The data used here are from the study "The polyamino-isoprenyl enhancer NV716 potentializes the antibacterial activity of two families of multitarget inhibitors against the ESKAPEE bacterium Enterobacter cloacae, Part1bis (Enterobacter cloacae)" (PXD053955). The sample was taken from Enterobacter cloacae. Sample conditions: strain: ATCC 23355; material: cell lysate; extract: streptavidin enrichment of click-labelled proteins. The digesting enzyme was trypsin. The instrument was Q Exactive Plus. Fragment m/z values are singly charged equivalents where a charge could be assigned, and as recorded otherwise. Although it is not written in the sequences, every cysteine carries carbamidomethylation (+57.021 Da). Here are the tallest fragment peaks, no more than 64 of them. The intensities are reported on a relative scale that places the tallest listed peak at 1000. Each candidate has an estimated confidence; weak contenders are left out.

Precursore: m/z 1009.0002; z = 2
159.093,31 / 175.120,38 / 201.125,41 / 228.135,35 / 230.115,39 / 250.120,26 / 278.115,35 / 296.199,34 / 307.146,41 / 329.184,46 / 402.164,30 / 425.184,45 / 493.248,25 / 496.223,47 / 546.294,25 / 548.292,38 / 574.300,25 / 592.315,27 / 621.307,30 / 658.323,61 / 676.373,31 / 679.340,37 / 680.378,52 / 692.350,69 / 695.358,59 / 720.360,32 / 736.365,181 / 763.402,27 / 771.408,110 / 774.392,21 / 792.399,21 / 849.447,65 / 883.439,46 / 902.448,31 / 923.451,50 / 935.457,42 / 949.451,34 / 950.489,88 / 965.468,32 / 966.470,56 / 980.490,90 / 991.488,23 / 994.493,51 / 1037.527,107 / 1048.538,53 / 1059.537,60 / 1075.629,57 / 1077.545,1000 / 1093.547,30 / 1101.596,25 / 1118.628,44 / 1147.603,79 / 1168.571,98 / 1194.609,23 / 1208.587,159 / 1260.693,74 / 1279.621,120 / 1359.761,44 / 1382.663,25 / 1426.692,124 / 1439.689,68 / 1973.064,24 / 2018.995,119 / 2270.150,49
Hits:
* VTINYFAMPPSTFGAICK (prob. 0.99)
Molecular formula: C93H141N21O25S2
Explained intensity: 50%
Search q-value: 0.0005
Labelled peaks:
159.093,31 [none] / 175.120,38 [none] / 201.125,41 [b2] / 228.135,35 [int. IN] / 230.115,39 [none] / 250.120,26 [int. NY-CO] / 278.115,35 [int. NY] / 296.199,34 [b3-H2O] / 307.146,41 [y2] / 329.184,46 [int. TIN] / 402.164,30 [none] / 425.184,45 [int. NYF] / 493.248,25 [none] / 496.223,47 [int. NYFA] / 546.294,25 [none] / 548.292,38 [y5] / 574.300,25 [none] / 592.315,27 [none] / 621.307,30 [none] / 658.323,61 [none] / 676.373,31 [none] / 679.340,37 [none] / 680.378,52 [none] / 692.350,69 [none] / 695.358,59 [y6] / 720.360,32 [none] / 736.365,181 [none] / 763.402,27 [none] / 771.408,110 [none] / 774.392,21 [none] / 792.399,21 [b7-NH3] / 849.447,65 [none] / 883.439,46 [y8] / 902.448,31 [none] / 923.451,50 [none] / 935.457,42 [none] / 949.451,34 [none] / 950.489,88 [none] / 965.468,32 [none] / 966.470,56 [none] / 980.490,90 [y9] / 991.488,23 [none] / 994.493,51 [none] / 1037.527,107 [b9] / 1048.538,53 [none] / 1059.537,60 [y10-H2O] / 1075.629,57 [none] / 1077.545,1000 [y10] / 1093.547,30 [none] / 1101.596,25 [none] / 1118.628,44 [none] / 1147.603,79 [none] / 1168.571,98 [none] / 1194.609,23 [none] / 1208.587,159 [y11] / 1260.693,74 [none] / 1279.621,120 [y12] / 1359.761,44 [none] / 1382.663,25 [none] / 1426.692,124 [y13] / 1439.689,68 [none] / 1973.064,24 [none] / 2018.995,119 [none] / 2270.150,49 [none]